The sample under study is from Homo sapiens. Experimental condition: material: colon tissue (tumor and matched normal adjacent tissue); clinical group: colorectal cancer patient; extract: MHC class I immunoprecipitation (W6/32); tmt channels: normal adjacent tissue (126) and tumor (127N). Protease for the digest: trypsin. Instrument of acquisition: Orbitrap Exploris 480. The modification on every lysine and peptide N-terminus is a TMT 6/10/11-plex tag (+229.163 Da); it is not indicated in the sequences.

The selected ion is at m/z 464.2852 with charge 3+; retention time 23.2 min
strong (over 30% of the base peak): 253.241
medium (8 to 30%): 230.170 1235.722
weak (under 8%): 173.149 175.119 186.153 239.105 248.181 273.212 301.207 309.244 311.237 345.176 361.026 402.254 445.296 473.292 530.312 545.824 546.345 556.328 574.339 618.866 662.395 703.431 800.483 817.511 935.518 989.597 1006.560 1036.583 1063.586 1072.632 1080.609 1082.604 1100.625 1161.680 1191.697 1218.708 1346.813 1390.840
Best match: ATATPSKTR
Probability correct: 0.99
Elemental formula: C54[13C]8H109N15[15N]2O18; Protein match: Mucin-5B (MUC5B, Q9HC84); Protein's organism: Homo sapiens
Ion assignments: y1 175.119, tag ion 230.170, a1 273.212, b1 301.207, b2 402.254, a3 445.296, b3 473.292, y8^2 545.824, a4 546.345, b4-H2O 556.328, b4 574.339, y4-NH3 703.431, y5-NH3 800.483, y5 817.511, y7 989.597, y8-H2O 1072.632, parent 1390.840